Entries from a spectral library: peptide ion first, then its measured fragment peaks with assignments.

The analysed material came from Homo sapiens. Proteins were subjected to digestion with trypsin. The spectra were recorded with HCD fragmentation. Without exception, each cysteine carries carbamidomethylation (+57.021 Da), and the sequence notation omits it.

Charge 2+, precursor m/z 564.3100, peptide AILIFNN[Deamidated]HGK
157.134 / 1000 "a2"
185.129 / 900 "b2"
341.193 / 670 "y3"
199.181 / 667 "IL-CO internal"
717.332 / 609 "y6"
298.213 / 507 "b3"
699.321 / 385
175.119 / 235
129.103 / 235 "y1-H2O"
943.506 / 214 "y8"
830.417 / 208 "y7"
120.081 / 208 "immonium F"
227.176 / 207 "IL internal"
136.076 / 192
253.191 / 183
456.221 / 181 "y4"
110.072 / 174 "immonium H"
204.135 / 170 "y2"
812.404 / 158
570.263 / 139 "y5"
925.499 / 137
147.113 / 132 "y1"
195.088 / 126 "HG internal"
438.209 / 112 "y4-H2O"
552.254 / 111
130.087 / 110 "y1-NH3"
323.182 / 107 "y3-H2O"
716.340 / 106
173.129 / 101
514.207 / 83 "FNN[Deamidated]H internal"
681.307 / 79
421.185 / 76
249.160 / 73
658.427 / 63
553.237 / 55 "y5-NH3"
133.086 / 55
829.440 / 54
201.124 / 53
271.177 / 49
740.385 / 49
Probability: 90%

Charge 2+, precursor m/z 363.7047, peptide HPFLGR
354.700 / 1000 "parent-H2O²⁺"
589.345 / 985 "y5"
458.740 / 655
110.071 / 637 "immonium H"
295.177 / 380 "y5²⁺"
492.292 / 230 "y4"
235.119 / 164 "b2"
345.224 / 117 "y3"
175.118 / 109 "y1"
343.858 / 103
449.734 / 90
415.221 / 84
344.191 / 76
149.023 / 76
675.327 / 71
138.065 / 69
304.162 / 65
417.244 / 63
120.080 / 63 "immonium F"
192.944 / 62
488.259 / 50
129.102 / 48
487.762 / 46
613.312 / 41
538.296 / 29
136.075 / 27
217.133 / 26 "PF-CO internal"
344.527 / 25
497.280 / 25
245.128 / 24 "PF internal"
345.998 / 24
147.113 / 24
346.992 / 22
615.371 / 22
293.166 / 21
173.129 / 21
201.124 / 20
225.122 / 20
232.140 / 20 "y2"
155.118 / 18
Probability: 98%